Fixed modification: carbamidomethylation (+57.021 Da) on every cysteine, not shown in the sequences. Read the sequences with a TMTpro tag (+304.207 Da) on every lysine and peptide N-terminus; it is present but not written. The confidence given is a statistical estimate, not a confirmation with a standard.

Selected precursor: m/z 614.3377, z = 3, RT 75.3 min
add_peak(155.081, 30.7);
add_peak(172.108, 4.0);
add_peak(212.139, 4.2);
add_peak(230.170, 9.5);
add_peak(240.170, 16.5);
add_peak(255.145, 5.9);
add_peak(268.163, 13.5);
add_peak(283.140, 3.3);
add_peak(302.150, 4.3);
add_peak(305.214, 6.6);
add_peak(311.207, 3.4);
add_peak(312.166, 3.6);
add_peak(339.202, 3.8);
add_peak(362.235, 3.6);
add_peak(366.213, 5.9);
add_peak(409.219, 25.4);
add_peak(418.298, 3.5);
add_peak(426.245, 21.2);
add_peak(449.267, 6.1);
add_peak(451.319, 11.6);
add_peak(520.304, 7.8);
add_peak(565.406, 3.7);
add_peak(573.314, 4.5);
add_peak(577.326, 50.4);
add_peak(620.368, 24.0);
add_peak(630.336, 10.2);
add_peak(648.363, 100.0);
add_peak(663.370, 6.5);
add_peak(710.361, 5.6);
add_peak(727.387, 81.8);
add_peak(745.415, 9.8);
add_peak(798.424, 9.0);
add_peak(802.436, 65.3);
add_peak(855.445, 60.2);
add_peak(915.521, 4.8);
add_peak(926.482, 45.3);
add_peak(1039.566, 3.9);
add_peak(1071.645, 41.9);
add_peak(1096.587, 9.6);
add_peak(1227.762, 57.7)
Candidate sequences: {"GSAGAPGIAGAPGFPGPR": "99%"}
Molecular formula: C76[13C]7H130N22[15N]2O23 | Monoisotopic mass: 1839.9916 Da | Precursor mass error: -0.2 ppm | Intensity explained: 79% | Bond coverage: 14 of 17 | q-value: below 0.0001 | Source protein: Collagen alpha-1(II) chain (Col2a1, P28481) | Position in protein: 420-437 | Stretches of unproven order: P15-R18
Assignments: 426.25 [y4] | 573.31 [y5] | 630.34 [y6] | 727.39 [y7] | 798.42 [y8] | 855.45 [y9] | 926.48 [y10] | 1039.57 [y11] | 1096.59 [y12] | 362.24 [b1] | 449.27 [b2] | 520.30 [b3] | 577.33 [b4] | 648.36 [b5] | 745.42 [b6] | 802.44 [b7] | 915.52 [b8] | 255.15 [y2-NH3] | 312.17 [y3-NH3] | 409.22 [y4-NH3] | 710.36 [y7-NH3] | 620.37 [a5] | 155.08 [int PG] | 268.16 [int PGI] | 283.14 [int GAPG] | 302.15 [int PGF] | 339.20 [int APGI] | 305.21 [tag ion]

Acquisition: The material is from Mus musculus. Sample conditions: material: chondrocytes; extract: total protein (unenriched); fraction: 05. Protease: trypsin. Instrument for these spectra: Orbitrap Fusion Lumos.